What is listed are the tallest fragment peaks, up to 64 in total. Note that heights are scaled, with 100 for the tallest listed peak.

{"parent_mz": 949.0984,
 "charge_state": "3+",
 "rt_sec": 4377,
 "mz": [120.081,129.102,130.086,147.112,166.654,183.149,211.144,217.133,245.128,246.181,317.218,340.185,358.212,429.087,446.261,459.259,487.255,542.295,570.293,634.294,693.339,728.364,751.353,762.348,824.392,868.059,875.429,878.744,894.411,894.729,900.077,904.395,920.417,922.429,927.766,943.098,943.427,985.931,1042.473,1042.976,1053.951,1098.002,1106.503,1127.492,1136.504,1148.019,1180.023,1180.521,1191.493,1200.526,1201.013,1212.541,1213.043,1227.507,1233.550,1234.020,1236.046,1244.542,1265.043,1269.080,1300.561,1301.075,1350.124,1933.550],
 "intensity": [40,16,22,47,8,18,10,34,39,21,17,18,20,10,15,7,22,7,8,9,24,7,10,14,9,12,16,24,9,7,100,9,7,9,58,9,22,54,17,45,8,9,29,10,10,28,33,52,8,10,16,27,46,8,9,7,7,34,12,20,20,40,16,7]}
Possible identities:
1. FPLEM(+15.99)QIYC(+57.02)FDADRFSSFEEAVK, very strong
Modifications: oxidation on M5 and carbamidomethylation on C9; Molecular formula: C129H185N29O40S2; Calculated monoisotopic mass: 2844.2775 Da; Precursor error: -1.5 ppm; From protein: Receptor-type tyrosine-protein phosphatase zeta (PTPRZ1, P23471); Protein positions: 149-171; Species: Homo sapiens; Neutral mass: 2844.273 Da
Labelled peaks:
y(1) +K 147.112
y(2) +V 246.181
y(3) +A 317.218
y(4) +E 446.261
y(12)^2 693.339
y(14)^2 +FD 824.392
y(15)^2 +C(+57.02) 904.395
y(16)^2 +Y 985.931
y(17)^2 +I 1042.473
y(18)^2 +Q 1106.503
y(19)^2 +M(+15.99) 1180.023
y(20)^2 +E 1244.542
y(21)^2 +L 1301.075
y(22)^3 +P 900.077
b(2) +FP 245.128
b(3) +L 358.212
b(4) +E 487.255
b(5) +M(+15.99) 634.294
b(6) +Q 762.348
b(7) +I 875.429
b(19)^2 1200.526
b(20)^2 +E 1265.043
b(21)^2 +A 1300.561
y(1)-H2O 129.102
y(1)-NH3 130.086
y(18)-NH3^2 1098.002
y(19)-CH4SO^2 1148.019
y(20)-CH4SO^2 1212.541
y(21)-CH4SO^2 1269.080
b(5)-CH4SO 570.293
b(9)-H2O 1180.521
b(17)-NH3^2 1053.951
b(18)-NH3^2 1127.492
a(2) 217.133
a(4) 459.259
precursor-CH4SO^3 927.766
precursor-H2O^3 943.098
precursor-NH3^3 943.427
int PL-CO 183.149
int PL 211.144
int PLE 340.185
int PLEM(+15.99)QI 728.364
immonium F 120.081
y(20)-CH4SO^2 iso1 1213.043

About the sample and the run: The sample comes from Homo sapiens. Conditions of this sample: clinical group: histologically normal; time: fetal; material: brain; extract: SDS-PAGE gel protein fractionation; method: gel fractionation, LTQ Orbitrap Velos; fraction: 03. Enzymatic digestion was performed using trypsin. Which fragmentation method? HCD.